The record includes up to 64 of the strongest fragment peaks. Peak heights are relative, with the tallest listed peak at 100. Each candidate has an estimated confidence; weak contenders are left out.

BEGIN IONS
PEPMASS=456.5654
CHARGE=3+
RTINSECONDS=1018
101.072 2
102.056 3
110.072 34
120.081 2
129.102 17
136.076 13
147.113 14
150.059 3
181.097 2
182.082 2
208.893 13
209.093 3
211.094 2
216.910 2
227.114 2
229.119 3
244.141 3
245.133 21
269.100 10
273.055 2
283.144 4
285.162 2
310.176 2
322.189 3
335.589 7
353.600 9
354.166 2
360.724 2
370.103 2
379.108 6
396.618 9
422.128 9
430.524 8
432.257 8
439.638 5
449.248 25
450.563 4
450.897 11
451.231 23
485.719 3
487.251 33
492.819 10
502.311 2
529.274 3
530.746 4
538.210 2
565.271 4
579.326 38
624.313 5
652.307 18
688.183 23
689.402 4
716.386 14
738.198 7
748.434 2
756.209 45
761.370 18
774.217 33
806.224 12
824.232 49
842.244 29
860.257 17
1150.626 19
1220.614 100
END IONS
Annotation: imm E at 102.056; imm H at 110.072; imm F at 120.081; imm Y at 136.076; b2-17 at 227.114; b2 at 244.141; b5^2 at 283.144; y2 at 322.189; prec-18^3 at 450.563; y3 at 451.231; b5 at 565.271; y4 at 579.326; a6 at 624.313; b6 at 652.307; y5 at 716.386
Call: SRYTGSHKERF
Estimated confidence: 0.99
Could also be: none in contention
Matched intensity: 21% | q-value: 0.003 | Source protein: Tubulin polymerization-promoting protein family member 3 (TPPP3, Q9BW30)

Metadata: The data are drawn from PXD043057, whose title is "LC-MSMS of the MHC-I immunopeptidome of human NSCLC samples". The sample derives from Homo sapiens. The sample: material: lung tumor tissue; clinical group: non-small cell lung carcinoma; extract: MHC class I immunoprecipitation (W6/32), eluted peptides. These are peptides measured without any protease digest. Analysis was carried out on orbitrap.